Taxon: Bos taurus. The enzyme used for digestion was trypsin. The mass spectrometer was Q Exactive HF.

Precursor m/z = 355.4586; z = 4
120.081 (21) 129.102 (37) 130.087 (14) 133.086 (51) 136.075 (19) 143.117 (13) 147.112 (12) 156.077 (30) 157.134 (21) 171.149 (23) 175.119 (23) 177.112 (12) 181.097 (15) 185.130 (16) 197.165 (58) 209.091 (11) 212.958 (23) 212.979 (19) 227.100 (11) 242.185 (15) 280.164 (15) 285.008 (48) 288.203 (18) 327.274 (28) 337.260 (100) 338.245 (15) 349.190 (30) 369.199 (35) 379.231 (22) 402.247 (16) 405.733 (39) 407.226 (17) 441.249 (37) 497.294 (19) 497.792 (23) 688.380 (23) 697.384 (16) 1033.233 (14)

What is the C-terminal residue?
Arginine (R).

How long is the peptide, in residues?
Length: 13 residues.

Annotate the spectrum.
175.119 -> y1, 369.199 -> y3, 497.294 -> y4, 697.384 -> y6, 349.190 -> y6++, 405.733 -> y7++, 441.249 -> y8++, 497.792 -> y9++, 227.100 -> b2, 209.091 -> b2-H2O, 407.226 -> b4-H2O

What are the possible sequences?
#1 EPVVLALAEKHGR - 0.99

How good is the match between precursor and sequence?
+0.8 ppm, based on a calculated m/z of 355.4583.

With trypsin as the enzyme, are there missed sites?
The enzyme failed to cut after K10, giving a count of 1.

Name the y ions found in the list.
y1, y3, y4, y6, y7, y8 and y9.

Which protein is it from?
Aldo-keto reductase family 1 member A1 (AKR1A1, Q3ZCJ2), residues 231 to 243.